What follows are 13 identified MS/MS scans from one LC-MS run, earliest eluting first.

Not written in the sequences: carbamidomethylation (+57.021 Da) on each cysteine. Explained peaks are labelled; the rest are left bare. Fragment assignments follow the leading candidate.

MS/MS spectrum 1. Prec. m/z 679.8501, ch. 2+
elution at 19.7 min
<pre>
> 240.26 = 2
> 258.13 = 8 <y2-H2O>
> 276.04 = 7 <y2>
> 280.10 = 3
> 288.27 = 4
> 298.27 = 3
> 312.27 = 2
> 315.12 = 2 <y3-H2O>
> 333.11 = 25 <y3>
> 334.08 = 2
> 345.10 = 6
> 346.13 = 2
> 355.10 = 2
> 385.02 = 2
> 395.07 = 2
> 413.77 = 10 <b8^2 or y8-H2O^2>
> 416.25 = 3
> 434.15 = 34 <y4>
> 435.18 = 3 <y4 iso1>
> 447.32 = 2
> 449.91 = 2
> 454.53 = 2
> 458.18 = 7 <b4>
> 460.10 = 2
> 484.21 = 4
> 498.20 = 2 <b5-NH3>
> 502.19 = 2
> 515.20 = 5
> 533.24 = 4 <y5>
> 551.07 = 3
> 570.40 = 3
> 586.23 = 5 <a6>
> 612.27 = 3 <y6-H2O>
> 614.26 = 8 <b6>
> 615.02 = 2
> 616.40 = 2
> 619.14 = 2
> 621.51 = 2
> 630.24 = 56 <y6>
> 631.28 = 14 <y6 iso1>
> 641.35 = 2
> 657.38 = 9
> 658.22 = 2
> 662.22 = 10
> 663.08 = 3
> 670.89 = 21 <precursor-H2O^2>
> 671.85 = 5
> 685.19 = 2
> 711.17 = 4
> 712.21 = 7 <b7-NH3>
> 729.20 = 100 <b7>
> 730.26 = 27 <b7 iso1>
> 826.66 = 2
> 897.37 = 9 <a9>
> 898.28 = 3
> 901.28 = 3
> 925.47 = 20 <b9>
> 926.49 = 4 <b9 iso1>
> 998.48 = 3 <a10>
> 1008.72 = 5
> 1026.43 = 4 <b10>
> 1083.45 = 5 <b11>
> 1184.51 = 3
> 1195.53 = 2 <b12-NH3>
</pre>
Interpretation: RATEGVDPVTGEK
Confidence: confident, 99%
Share of listed intensity explained: 77%

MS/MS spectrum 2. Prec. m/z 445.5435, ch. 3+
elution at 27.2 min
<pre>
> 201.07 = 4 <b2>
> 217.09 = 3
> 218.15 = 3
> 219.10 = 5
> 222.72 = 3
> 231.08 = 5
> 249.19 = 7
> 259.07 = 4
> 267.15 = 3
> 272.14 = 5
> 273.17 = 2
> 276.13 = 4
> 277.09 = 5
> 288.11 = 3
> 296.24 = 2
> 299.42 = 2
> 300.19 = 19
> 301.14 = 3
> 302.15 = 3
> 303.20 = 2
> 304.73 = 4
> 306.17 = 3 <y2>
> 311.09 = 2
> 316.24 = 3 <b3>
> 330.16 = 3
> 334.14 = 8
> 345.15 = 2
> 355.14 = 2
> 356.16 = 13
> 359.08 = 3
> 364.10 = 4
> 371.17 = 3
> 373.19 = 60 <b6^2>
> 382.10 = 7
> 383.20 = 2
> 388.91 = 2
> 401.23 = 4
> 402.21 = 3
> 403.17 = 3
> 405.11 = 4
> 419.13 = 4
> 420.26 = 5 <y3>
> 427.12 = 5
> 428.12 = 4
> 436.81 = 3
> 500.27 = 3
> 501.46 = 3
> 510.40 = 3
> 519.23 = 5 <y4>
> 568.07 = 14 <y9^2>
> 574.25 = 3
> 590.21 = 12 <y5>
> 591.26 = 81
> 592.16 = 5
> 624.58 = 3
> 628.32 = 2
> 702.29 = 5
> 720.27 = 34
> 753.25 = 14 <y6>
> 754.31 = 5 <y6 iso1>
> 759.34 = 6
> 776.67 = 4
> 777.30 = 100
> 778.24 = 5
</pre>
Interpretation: SLDEHYAVNMR
Confidence: confident, 99%
Share of listed intensity explained: 22%

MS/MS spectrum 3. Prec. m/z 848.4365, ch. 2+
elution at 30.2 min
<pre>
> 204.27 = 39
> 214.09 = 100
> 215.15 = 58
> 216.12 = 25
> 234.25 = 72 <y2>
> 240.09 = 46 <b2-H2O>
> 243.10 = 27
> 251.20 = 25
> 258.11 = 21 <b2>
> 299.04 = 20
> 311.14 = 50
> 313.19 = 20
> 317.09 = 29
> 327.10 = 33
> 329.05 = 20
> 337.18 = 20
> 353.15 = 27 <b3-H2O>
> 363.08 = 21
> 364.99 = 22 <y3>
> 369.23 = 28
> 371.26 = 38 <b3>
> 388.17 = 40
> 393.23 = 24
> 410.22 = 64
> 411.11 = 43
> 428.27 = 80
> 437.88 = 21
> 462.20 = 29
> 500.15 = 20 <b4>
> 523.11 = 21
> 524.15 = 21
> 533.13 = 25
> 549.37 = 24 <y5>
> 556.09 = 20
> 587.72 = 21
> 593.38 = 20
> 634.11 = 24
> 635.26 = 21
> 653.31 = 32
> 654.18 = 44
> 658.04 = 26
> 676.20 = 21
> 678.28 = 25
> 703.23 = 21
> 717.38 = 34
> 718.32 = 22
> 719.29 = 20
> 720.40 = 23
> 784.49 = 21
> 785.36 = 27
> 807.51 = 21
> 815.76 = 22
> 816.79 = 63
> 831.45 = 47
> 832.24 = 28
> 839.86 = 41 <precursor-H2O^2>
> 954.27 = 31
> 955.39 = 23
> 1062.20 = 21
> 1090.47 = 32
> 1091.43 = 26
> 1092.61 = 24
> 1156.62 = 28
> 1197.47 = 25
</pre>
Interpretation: EKLEEFKDQALMSK
Confidence: fairly confident, 90%
Share of listed intensity explained: 16%

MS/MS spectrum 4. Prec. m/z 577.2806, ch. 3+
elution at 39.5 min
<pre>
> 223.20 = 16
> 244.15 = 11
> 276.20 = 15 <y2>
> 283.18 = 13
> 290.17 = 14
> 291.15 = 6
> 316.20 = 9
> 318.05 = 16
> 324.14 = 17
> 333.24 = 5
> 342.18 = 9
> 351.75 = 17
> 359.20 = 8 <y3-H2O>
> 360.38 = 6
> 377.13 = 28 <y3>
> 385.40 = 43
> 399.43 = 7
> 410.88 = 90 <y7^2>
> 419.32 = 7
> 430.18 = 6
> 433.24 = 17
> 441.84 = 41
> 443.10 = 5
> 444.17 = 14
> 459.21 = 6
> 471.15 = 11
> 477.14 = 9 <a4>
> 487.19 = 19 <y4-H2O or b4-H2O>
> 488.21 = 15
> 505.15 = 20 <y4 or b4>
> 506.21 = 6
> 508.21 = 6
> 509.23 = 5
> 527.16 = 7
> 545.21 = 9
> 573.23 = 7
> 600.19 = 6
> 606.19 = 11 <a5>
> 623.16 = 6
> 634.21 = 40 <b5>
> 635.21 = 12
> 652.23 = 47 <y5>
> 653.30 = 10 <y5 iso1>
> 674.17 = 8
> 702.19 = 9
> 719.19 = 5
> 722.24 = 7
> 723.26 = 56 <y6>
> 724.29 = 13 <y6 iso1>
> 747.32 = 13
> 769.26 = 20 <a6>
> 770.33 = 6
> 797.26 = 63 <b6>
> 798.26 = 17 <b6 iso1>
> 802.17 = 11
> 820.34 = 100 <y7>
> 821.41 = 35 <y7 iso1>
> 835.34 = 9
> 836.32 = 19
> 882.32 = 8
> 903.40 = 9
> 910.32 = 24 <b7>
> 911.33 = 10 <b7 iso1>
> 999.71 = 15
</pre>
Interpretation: YFGHEYIPAFQTEK
Confidence: confident, 99%
Share of listed intensity explained: 56%

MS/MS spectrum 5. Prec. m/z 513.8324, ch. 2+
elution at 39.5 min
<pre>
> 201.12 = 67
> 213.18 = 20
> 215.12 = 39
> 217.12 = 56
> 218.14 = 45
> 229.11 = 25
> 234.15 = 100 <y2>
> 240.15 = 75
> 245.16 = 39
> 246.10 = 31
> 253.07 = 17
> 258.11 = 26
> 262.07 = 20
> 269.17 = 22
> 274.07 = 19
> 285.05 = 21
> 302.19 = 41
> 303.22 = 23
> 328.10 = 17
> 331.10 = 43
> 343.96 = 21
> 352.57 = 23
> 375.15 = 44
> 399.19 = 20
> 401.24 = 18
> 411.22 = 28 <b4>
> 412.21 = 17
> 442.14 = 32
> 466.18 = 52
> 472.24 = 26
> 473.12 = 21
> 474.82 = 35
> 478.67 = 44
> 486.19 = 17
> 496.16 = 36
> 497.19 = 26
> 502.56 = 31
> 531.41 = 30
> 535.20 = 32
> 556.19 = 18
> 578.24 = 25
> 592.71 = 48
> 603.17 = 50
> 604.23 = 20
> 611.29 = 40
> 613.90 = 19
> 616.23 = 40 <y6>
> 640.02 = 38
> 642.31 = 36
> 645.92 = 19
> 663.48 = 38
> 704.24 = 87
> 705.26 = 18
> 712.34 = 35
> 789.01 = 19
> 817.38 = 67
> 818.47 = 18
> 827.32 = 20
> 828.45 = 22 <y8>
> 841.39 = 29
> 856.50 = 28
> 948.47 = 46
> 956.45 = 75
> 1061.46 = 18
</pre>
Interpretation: VVIVPLTASK
Confidence: fairly confident, 90%
Share of listed intensity explained: 9%

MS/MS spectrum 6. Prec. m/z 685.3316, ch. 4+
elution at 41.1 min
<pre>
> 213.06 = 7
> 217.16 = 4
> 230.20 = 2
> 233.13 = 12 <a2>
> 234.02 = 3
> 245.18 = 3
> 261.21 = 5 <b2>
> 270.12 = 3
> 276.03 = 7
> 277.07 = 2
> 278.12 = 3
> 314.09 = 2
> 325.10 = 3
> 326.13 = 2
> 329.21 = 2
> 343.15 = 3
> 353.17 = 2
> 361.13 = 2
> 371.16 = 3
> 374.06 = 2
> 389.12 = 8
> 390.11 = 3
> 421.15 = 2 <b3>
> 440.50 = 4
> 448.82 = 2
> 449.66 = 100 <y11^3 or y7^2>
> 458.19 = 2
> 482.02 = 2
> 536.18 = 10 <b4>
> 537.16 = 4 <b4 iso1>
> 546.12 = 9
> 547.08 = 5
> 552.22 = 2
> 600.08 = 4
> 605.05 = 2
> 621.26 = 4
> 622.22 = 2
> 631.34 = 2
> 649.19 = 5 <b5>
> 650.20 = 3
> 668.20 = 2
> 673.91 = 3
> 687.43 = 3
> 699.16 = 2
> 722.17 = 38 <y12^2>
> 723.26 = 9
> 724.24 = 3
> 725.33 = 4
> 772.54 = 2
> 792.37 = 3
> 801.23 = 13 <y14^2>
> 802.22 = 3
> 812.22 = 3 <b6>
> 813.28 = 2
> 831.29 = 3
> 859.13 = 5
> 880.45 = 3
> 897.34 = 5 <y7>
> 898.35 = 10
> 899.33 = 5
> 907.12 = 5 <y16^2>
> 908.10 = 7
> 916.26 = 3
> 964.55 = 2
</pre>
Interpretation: FICDIYNPDGTPFEGDPRNNLKR
Confidence: confident, 99%
Share of listed intensity explained: 52%

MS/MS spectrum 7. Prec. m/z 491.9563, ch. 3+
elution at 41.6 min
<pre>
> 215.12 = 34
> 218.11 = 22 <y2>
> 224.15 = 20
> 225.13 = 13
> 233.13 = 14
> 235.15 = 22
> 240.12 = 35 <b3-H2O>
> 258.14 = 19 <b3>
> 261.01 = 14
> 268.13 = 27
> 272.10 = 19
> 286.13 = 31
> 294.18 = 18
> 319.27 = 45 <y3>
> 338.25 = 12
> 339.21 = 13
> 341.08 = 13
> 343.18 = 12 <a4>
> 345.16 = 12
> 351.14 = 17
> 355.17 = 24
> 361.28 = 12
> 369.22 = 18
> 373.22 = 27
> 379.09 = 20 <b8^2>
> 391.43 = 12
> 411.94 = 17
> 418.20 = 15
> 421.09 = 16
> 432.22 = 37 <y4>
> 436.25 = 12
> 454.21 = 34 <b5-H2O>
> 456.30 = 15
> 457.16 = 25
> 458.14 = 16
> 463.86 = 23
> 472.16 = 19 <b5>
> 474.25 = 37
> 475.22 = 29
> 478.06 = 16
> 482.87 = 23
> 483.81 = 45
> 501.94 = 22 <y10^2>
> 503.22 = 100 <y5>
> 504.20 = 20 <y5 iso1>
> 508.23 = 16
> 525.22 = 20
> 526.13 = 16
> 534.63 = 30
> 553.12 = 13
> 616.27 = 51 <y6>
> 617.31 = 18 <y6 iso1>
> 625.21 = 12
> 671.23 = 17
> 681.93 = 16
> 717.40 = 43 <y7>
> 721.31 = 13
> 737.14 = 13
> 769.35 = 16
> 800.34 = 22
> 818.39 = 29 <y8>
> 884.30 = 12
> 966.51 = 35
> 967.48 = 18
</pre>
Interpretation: VSALTPSTTLAITAK
Confidence: confident, 99%
Share of listed intensity explained: 36%

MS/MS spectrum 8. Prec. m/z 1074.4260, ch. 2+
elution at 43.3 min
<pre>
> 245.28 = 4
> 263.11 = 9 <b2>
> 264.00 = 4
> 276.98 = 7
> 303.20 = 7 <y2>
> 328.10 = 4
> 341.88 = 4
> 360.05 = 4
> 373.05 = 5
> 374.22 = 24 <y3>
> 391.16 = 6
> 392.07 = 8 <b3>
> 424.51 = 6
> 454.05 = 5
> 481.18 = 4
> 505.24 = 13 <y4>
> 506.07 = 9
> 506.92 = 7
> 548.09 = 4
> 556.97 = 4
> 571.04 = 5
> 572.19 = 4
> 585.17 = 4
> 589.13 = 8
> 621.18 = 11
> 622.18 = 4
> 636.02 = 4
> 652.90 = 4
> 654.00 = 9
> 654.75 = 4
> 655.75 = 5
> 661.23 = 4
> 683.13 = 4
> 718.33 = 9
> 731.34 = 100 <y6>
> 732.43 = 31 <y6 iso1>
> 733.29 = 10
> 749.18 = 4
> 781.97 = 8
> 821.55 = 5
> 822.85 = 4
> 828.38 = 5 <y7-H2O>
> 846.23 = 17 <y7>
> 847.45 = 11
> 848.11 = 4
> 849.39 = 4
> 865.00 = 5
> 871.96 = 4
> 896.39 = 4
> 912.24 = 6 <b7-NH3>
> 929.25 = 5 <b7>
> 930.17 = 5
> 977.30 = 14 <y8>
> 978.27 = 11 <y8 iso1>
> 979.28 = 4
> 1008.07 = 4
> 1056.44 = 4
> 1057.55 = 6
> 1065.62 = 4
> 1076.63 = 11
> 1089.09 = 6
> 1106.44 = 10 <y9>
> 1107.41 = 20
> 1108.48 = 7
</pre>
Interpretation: M[Oxidation]DENM[Oxidation]EFLEMDPEMAQR
Confidence: confident, 99%
Share of listed intensity explained: 47%

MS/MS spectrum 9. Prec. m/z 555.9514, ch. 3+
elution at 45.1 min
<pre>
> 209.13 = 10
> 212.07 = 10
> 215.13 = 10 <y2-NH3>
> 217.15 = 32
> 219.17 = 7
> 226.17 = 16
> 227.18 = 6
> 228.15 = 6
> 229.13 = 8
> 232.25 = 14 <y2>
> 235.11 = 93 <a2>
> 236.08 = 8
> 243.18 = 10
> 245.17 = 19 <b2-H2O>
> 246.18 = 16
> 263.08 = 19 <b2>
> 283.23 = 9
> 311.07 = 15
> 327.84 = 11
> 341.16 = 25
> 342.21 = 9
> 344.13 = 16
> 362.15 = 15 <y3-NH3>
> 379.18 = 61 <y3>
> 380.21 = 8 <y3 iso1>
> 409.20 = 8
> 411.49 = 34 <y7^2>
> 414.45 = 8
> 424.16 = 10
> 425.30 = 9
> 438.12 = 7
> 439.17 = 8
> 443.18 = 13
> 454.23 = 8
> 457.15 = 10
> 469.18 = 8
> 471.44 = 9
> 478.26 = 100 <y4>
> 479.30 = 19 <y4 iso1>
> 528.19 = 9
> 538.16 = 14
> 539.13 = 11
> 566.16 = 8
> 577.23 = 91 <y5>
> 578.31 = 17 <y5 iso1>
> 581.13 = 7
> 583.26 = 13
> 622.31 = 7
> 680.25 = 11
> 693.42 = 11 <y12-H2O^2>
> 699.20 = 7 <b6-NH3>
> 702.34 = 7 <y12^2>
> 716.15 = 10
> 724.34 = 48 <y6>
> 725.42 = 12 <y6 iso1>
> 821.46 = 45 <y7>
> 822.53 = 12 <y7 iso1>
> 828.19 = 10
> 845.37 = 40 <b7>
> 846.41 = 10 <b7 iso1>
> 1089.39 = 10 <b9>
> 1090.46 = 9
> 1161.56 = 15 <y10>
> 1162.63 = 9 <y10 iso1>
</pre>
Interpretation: DFNKPNEPFVVFGR
Confidence: confident, 99%
Share of listed intensity explained: 63%

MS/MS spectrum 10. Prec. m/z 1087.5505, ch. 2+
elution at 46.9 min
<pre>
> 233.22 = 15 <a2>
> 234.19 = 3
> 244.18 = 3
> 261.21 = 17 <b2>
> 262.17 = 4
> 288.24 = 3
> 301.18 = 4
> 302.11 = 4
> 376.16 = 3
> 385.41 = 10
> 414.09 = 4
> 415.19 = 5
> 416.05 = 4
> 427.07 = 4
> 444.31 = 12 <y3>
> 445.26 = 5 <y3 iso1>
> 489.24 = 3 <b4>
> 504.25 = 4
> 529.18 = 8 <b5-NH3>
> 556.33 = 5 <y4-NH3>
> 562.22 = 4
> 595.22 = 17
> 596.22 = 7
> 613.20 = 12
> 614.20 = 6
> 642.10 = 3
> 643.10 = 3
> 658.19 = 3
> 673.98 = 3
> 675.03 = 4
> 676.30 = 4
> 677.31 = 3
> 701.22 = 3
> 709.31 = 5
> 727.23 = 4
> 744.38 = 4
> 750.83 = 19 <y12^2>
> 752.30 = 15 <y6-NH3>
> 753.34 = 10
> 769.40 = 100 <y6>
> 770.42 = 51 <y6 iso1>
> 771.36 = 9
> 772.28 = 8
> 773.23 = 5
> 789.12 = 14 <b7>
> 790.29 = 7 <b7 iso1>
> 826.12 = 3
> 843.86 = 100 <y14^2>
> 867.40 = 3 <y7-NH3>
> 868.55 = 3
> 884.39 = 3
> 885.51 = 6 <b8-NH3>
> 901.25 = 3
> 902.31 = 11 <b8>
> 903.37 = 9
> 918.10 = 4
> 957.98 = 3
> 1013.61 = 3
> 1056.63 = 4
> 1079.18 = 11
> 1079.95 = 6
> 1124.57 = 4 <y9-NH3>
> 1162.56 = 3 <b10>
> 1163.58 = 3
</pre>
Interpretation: IFIDGENIMEQDPVELRR
Confidence: confident, 99%
Share of listed intensity explained: 64%

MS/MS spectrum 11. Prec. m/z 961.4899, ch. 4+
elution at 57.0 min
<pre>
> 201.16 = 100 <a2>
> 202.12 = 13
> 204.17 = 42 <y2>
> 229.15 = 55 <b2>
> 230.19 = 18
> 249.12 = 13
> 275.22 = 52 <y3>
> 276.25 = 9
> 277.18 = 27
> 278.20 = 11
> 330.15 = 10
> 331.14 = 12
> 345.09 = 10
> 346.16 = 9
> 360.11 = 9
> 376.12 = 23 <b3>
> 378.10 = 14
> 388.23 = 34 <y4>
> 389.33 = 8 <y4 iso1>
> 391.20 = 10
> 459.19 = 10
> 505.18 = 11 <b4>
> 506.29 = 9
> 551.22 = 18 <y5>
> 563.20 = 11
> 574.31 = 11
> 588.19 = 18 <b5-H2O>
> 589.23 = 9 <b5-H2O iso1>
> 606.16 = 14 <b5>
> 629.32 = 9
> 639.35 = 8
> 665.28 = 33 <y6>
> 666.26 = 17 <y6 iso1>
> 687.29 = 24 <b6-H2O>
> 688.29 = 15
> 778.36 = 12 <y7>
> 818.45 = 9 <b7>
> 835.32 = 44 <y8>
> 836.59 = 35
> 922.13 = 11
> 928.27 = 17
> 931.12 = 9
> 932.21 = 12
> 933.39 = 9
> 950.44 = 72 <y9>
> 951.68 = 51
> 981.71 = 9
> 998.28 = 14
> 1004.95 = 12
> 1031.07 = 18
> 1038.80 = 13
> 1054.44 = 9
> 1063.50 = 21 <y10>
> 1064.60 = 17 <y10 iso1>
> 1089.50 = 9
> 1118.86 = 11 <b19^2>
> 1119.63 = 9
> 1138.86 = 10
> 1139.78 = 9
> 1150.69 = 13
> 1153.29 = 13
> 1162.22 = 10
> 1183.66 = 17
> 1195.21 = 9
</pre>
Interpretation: DLFETVLNVEKPKHELTIEEADNDLDGLNYLAGK
Confidence: confident, 99%
Share of listed intensity explained: 54%

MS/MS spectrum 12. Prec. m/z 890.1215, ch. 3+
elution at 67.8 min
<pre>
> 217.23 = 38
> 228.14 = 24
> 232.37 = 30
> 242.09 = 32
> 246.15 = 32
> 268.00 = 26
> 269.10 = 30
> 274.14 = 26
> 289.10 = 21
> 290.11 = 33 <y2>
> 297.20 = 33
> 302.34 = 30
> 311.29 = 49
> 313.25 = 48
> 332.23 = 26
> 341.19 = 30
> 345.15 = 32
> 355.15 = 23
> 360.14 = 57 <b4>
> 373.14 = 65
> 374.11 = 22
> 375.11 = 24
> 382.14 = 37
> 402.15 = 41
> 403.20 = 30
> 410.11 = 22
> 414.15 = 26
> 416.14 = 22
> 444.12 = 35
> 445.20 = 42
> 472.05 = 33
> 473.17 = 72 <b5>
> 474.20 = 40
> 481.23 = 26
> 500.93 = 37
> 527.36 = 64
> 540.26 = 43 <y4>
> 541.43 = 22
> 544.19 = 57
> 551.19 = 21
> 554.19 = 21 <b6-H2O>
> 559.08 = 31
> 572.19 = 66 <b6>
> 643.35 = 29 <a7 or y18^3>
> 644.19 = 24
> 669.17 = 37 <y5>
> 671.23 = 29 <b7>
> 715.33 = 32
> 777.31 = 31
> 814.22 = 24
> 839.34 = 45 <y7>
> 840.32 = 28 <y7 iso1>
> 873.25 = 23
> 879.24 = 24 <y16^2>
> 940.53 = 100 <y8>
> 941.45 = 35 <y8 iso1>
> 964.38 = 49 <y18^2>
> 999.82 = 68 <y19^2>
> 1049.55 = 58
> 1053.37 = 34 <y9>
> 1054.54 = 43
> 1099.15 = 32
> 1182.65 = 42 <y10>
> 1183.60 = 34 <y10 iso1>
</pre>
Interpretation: AGACLVVAGLMADGVTEITGLEHIDR
Confidence: confident, 99%
Share of listed intensity explained: 36%

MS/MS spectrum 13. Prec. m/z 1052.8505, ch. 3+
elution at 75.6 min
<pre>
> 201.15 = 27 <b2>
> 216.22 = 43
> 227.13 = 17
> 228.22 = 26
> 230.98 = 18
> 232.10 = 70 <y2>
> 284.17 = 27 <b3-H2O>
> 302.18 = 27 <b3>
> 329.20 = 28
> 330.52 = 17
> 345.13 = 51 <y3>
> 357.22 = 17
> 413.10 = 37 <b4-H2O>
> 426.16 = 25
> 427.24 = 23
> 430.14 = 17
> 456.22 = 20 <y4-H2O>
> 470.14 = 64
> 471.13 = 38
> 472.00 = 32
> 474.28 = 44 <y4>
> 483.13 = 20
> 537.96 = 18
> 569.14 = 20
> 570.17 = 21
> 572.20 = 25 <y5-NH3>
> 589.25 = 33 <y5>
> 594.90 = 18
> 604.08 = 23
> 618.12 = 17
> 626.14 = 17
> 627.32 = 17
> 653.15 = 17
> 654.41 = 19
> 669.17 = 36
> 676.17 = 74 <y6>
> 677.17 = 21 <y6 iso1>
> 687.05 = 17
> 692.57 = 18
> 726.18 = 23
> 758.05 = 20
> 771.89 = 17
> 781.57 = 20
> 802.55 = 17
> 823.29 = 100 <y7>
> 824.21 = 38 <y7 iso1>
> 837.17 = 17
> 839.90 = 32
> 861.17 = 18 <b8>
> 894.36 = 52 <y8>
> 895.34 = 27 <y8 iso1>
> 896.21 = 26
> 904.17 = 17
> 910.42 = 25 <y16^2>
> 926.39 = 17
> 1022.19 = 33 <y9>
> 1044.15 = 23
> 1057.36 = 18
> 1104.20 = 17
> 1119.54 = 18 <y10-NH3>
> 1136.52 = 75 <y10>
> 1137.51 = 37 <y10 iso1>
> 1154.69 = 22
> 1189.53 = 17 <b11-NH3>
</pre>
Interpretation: SITESQNTTLMMIITNLENQAFSDELGR
Confidence: fairly confident, 90%
Share of listed intensity explained: 49%

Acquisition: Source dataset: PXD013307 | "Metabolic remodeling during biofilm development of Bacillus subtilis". The sample was taken from Bacillus subtilis subsp. subtilis NCIB 3610 = ATCC 6051 = DSM 10. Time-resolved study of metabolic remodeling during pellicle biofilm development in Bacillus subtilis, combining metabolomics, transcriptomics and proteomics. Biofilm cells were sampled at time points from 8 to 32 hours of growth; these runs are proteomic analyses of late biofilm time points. The sample: strain: NCIB 3610; material: pellicle biofilm cells; time: 32 h. The proteins had been digested by trypsin. Which fragmentation method? HCD. Low-resolution MS/MS; allow 0.5 m/z on fragment masses.